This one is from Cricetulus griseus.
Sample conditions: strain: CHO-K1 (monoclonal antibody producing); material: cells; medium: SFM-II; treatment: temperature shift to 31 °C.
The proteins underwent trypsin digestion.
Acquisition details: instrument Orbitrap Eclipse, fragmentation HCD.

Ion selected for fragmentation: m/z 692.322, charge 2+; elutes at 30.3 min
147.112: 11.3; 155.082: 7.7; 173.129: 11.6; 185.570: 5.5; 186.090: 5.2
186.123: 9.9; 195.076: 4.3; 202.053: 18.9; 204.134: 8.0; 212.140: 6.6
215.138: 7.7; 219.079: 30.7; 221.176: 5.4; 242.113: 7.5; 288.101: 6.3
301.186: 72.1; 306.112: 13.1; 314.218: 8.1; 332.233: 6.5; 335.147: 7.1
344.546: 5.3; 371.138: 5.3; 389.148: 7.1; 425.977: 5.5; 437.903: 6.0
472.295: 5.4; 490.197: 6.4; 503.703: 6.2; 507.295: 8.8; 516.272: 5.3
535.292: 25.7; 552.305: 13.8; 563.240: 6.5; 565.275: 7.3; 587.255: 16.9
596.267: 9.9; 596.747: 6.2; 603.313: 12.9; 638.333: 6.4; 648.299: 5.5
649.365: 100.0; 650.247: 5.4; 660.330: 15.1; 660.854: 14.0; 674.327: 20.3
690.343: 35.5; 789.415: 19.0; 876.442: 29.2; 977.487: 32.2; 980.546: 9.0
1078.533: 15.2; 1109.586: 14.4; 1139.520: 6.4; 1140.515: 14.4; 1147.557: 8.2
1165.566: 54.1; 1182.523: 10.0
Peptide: AM(+15.99)STTSVSSSQPGK [very high]
Modifications: oxidation on M2 | Chemical formula: C54H94N16O24S | Monoisotopic mass: 1382.6348 Da | Intensity explained: 48% | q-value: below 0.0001 | Observed mass: 1382.629 Da | Order taken from the database: A1-M2, S10-Q11
Explained peaks: 147.112 y1, 155.082 b2-CH4SO, 186.123 y2-H2O, 204.134 y2, 219.079 b2, 242.113 b3-CH4SO, 288.101 b3-H2O, 301.186 y3, 306.112 b3, 389.148 b4-H2O, 490.197 b5-H2O, 516.272 y5, 603.313 y6, 648.299 y13-NH3++, 690.343 y7, 789.415 y8, 876.442 y9, 977.487 y10, 1078.533 y11, 1147.557 y12-H2O, 1165.566 y12